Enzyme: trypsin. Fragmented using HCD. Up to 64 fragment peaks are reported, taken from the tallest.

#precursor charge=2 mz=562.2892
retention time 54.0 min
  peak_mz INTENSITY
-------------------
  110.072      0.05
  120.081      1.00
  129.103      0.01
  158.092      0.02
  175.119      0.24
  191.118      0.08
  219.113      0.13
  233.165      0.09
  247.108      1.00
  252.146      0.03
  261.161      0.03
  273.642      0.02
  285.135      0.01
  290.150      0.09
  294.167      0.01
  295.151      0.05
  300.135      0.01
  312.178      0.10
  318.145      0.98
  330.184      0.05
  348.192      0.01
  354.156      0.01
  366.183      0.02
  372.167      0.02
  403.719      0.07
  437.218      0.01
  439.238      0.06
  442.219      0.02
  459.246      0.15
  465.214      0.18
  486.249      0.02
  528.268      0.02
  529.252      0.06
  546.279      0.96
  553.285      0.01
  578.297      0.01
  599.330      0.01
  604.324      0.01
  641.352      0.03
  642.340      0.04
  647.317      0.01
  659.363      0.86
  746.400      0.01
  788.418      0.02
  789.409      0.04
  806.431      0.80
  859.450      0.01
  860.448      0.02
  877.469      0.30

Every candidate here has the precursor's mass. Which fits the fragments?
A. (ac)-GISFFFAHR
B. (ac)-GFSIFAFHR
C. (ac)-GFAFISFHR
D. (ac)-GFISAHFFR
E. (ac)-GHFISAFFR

C. The matched b and y ions number 2 for A, 6 for B, 15 for C, 4 for D and 1 for E.

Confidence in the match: 99%
Assigned peaks: 110.07: H immonium, 120.08: F immonium, 158.09: y1-17, 175.12: y1, 219.11: a2, 233.17: int(FI-28), 247.11: b2, 261.16: int(FI), 273.64: y4^2+, 285.14: int(FH), 290.15: a3, 294.17: y2-18, 295.15: y2-17, 300.14: b3-18, 312.18: y2, 318.15: b3, 330.18: y5^2+, 348.19: int(FIS), 354.16: int(SFH-18), 366.18: int(FAF), 372.17: int(SFH), 403.72: y6^2+, 437.22: a4, 439.24: y7^2+, 442.22: y3-17, 459.25: y3, 465.21: b4, 528.27: y4-18, 529.25: y4-17, 546.28: y4, 553.29: precursor-18^2+, 578.30: b5, 641.35: y5-18, 642.34: y5-17, 647.32: b6-18, 659.36: y5, 788.42: y6-18, 789.41: y6-17, 806.43: y6, 859.45: y7-18, 860.45: y7-17, 877.47: y7